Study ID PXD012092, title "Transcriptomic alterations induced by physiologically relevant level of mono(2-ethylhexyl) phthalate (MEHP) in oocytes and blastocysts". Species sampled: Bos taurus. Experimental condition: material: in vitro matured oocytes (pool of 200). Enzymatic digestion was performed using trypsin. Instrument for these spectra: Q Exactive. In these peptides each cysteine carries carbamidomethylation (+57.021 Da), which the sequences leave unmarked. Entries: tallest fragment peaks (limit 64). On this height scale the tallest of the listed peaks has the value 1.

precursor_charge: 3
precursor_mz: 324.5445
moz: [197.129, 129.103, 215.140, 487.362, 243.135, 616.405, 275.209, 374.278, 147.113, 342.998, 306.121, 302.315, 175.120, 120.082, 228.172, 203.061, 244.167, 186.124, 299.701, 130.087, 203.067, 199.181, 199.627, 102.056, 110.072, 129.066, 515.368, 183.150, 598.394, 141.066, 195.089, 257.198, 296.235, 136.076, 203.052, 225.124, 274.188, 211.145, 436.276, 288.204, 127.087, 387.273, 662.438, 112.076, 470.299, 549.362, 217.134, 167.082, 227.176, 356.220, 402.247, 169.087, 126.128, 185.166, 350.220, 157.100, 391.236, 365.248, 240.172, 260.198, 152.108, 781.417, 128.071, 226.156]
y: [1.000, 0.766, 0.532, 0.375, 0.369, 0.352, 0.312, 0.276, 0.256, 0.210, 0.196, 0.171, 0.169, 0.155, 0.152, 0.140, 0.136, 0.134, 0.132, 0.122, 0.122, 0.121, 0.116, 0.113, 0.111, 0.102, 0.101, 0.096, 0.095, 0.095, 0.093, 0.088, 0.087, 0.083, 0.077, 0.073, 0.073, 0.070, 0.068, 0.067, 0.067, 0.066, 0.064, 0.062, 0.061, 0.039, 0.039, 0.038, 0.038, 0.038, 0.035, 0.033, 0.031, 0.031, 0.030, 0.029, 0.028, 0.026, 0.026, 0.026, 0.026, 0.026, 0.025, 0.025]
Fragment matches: 147.113 -> y1; 275.209 -> y2; 374.278 -> y3; 487.362 -> y4; 616.405 -> y5; 365.248 -> y6++; 243.135 -> b2; 356.220 -> b3; 129.103 -> y1-H2O; 130.087 -> y1-NH3; 257.198 -> y2-H2O; 598.394 -> y5-H2O; 299.701 -> y5-H2O++; 225.124 -> b2-H2O; 102.056 -> a1; 215.140 -> a2; 470.299 -> internal EIVK
Potential peptides: {"ELLEIVKK": "99%"}
Theoretical neutral mass: 970.6063 Da | Matched intensity: 46% | Backbone bonds with an ion: 6 of 7 | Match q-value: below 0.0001 | Protein: S-adenosylmethionine synthase (MAT2A, A0A3Q1MZ37) | Measured neutral mass: 970.612 Da | Residues the ladder does not order: E1-L2